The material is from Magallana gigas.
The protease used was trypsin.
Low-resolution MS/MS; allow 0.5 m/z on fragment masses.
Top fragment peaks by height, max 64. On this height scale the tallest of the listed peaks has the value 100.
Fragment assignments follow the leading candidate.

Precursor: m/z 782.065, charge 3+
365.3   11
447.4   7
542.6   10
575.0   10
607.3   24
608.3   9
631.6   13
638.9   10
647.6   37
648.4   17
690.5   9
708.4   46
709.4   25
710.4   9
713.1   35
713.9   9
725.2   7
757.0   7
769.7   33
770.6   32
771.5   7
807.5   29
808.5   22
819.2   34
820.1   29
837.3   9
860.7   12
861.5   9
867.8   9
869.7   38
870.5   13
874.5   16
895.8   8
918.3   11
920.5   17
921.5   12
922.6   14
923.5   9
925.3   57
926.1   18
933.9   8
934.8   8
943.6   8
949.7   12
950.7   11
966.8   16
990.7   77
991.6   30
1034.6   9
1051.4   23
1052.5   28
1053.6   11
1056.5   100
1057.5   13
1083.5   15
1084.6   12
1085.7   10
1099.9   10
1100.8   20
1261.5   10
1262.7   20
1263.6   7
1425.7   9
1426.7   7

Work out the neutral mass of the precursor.
The expression (m/z − 1.00728) × 3 evaluates to 2343.173 Da.

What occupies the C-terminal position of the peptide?
K (lysine).

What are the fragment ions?
y3 = 365.3, y7 = 807.5, y8 = 920.5, y9 = 1083.5, y9(2+) = 542.6, y11(2+) = 647.6, y16(2+) = 949.7, y18(2+) = 1034.6, b4 = 447.4, b8 = 922.6, b9 = 1051.4, b10(2+) = 575.0, b11(2+) = 631.6, b12(2+) = 713.1, b13(2+) = 769.7, b16(2+) = 933.9, b17(2+) = 990.7, b19(2+) = 1099.9, b16-H2O(2+) = 925.3, y5 or b5 = 607.3, y6 or b6 = 708.4, y14(2+) or b14(2+) = 819.2, b15-H2O(2+) or y15-H2O(2+) = 860.7, y15(2+) or b15(2+) = 869.7, y8 13C = 921.5, b8 13C = 923.5, y9 13C = 1084.6

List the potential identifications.
LYAVC[+57.0215]TDVEPIYIVTELMSK
Estimated confidence: 0.99

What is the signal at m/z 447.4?
The signal at m/z 447.4 is annotated b4: the first 4 residues (LYAV), charge 1+.

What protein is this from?
Tyrosine-protein kinase (A0A8W8L0R2), residues 309 to 328 (not unique: other genes encoding it, 3).